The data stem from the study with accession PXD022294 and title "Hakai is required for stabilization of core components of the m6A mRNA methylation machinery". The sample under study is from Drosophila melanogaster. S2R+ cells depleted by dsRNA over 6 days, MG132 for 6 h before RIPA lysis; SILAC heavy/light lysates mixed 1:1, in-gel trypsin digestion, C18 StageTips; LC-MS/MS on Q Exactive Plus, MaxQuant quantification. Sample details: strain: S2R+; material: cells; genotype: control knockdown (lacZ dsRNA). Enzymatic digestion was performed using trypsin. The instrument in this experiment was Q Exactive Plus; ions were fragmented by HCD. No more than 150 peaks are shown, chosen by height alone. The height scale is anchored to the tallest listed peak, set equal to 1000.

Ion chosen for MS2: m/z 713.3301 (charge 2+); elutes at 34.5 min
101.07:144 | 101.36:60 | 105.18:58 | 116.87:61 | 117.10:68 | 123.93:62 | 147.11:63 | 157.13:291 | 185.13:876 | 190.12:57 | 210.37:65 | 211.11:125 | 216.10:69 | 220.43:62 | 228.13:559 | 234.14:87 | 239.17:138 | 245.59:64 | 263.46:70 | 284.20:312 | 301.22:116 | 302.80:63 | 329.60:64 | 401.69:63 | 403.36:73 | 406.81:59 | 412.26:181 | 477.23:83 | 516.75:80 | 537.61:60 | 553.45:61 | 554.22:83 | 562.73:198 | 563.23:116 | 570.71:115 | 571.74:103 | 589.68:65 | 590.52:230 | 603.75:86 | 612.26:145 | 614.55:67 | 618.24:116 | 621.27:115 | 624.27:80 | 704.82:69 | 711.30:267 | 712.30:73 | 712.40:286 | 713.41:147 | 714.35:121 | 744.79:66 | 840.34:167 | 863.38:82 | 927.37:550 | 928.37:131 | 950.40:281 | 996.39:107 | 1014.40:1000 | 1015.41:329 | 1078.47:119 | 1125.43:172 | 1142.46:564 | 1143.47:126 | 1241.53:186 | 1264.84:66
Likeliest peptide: LAVQSSESM[Oxidation]ENSK, 0.99
Chemical formula: C56H96N16O25S
Calculated monoisotopic mass: 1424.6453 Da
Precursor error: +0.2 ppm
Bond coverage: 11 of 12
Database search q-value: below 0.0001
Stretches of unproven order: L1-A2
What each peak is: [(147.11, "y1 +K"), (234.14, "y2 +S"), (477.23, "y4 +EN"), (624.27, "y5 +M[Oxidation]"), (711.30, "y6 +S"), (840.34, "y7 +E"), (927.37, "y8 +S"), (1014.40, "y9 +S"), (1142.46, "y10 +Q"), (571.74, "y10(2+)"), (1241.53, "y11 +V"), (621.27, "y11(2+)"), (185.13, "b2 +LA"), (284.20, "b3 +V"), (412.26, "b4 +Q"), (1078.47, "b10"), (863.38, "y8-CH4SO"), (950.40, "y9-CH4SO"), (996.39, "y9-H2O"), (1125.43, "y10-NH3"), (562.73, "y10-H2O(2+)"), (612.26, "y11-H2O(2+)"), (157.13, "a2"), (704.82, "prec-NH3(2+)"), (216.10, "int. QS"), (228.13, "int. VQ"), (101.07, "imm. Q"), (563.23, "y10-H2O(2+) M+1"), (712.30, "y6 M+1"), (928.37, "y8 M+1"), (1015.41, "y9 M+1"), (1143.47, "y10 M+1")]